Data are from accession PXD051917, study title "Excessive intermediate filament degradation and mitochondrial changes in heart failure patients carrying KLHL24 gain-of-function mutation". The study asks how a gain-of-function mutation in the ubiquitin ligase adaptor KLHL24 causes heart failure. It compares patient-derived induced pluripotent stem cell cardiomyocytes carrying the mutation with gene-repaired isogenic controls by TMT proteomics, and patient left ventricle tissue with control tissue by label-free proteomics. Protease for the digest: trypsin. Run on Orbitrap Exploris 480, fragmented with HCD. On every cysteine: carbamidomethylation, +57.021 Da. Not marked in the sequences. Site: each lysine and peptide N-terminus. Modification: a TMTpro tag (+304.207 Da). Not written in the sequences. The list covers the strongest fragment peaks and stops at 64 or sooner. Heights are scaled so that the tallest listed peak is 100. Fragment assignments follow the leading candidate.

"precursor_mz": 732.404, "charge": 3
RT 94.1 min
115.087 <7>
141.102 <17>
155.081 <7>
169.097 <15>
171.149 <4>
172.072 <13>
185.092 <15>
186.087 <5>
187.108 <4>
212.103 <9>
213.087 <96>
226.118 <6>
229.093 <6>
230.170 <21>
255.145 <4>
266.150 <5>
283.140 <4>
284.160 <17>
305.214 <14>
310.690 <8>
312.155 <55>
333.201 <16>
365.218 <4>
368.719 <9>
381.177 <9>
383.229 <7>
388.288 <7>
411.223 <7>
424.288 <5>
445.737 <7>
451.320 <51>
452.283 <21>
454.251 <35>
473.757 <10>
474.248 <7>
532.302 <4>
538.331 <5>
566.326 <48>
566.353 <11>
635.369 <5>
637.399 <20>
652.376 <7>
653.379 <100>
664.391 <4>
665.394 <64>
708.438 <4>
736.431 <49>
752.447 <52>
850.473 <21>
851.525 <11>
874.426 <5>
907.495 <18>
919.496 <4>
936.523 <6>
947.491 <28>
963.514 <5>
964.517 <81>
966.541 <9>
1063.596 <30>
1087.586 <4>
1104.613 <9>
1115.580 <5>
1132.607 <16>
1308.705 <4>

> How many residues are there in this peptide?
Length: 16 residues.

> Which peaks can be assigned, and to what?
451.320 is y1 | 566.353 is y2 | 653.379 is y3 | 752.447 is y4 | 966.541 is y6 | 1063.596 is y7 | 532.302 is y7(2+) | 452.283 is b1 | 566.326 is b2 | 665.394 is b3 | 736.431 is b4 | 850.473 is b5 | 907.495 is b6 | 964.517 is b7 | 1132.607 is b9 | 635.369 is y3-18 | 947.491 is b7-17 | 1115.580 is b9-17 | 424.288 is a1 | 538.331 is a2 | 637.399 is a3 | 708.438 is a4 | 936.523 is a7 | 1104.613 is a9 | 141.102 is PA-28 internal | 155.081 is GP internal | 169.097 is PA internal | 172.072 is NG internal | 185.092 is PD-28 internal | 186.087 is AN internal | 187.108 is VS internal | 212.103 is GGP internal | 213.087 is PD internal | 226.118 is GPA internal | 229.093 is NGG internal | 266.150 is PAP internal | 283.140 is GGPA internal | 312.155 is PDV internal | 381.177 is PAPD internal | 411.223 is PDVV internal | 305.214 is whole tag

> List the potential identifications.
FNVANGGPAPDVVSDK
Match probability: 99%
Lower-ranked matches: nothing close

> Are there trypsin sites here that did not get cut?
None.

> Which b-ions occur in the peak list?
b1, b2, b3, b4, b5, b6, b7 and b9.